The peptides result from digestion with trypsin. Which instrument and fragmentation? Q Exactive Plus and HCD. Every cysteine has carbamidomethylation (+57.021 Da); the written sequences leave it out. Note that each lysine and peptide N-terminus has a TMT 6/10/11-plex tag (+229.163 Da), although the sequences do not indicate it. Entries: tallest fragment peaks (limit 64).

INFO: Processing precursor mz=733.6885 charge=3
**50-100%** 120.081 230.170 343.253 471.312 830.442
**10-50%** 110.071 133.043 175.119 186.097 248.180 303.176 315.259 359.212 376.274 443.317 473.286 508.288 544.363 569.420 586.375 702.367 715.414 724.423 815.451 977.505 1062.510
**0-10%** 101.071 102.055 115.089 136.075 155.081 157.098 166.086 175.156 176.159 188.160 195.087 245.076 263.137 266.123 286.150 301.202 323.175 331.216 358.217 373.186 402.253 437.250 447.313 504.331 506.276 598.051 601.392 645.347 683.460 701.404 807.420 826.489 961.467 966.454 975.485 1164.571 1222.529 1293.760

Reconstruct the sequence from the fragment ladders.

Given a precursor m/z of 733.6885 and a charge of 3+, the neutral mass equals 2198.044 Da.

y series, read from the C-terminus, beginning at water plus a proton (19.018):
y1 175.119: +156.101 = R
y3 437.250: +262.131 = a gap (could be V + Y, in either order)
y4 508.288: +71.038 = A
y5 645.347: +137.059 = H
y6 702.367: +57.020 = G
y7 815.451: +113.084 = L/I
y8 975.485: +160.034 = C(+57.02)
y9 1062.510: +87.025 = S
y10 1222.529: +160.019 = C(+57.02)
Intact peptide (MH+) less the final y ion: 976.52 = a gap, left open

Series: b; read from: N-terminus; start: a proton (1.007):
b1 301.202: +300.195 = A with the terminal +229.16
b2 402.253: +101.051 = T
b3 473.286: +71.033 = A
b4 586.375: +113.089 = L/I
b5 715.414: +129.039 = E
b6 830.442: +115.028 = D
b7 977.505: +147.063 = F

Result: ATALEDFCSCLGHA[262.131 Da]R, incomplete where a mass is shown. Leu and Ile weigh the same, so both are written L.

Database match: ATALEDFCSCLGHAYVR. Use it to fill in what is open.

YV weighs 262.132, for the gap of 262.131.
Its calculated mass is 2198.045 Da, and the precursor gives 2198.044.

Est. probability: 99%
Fragment assignments: y1 (175.119); y3 (437.250); y4 (508.288); y5 (645.347); y5²⁺ (323.175); y6 (702.367); y7 (815.451); y8 (975.485); y9 (1062.510); y10 (1222.529); b1 (301.202); b2 (402.253); b3 (473.286); b4 (586.375); b5 (715.414); b6 (830.442); b7 (977.505); int(GHA) (266.123); imm E (102.055); imm H (110.071); imm F (120.081); imm C(cam) (133.043); imm Y (136.075); whole tag (230.170)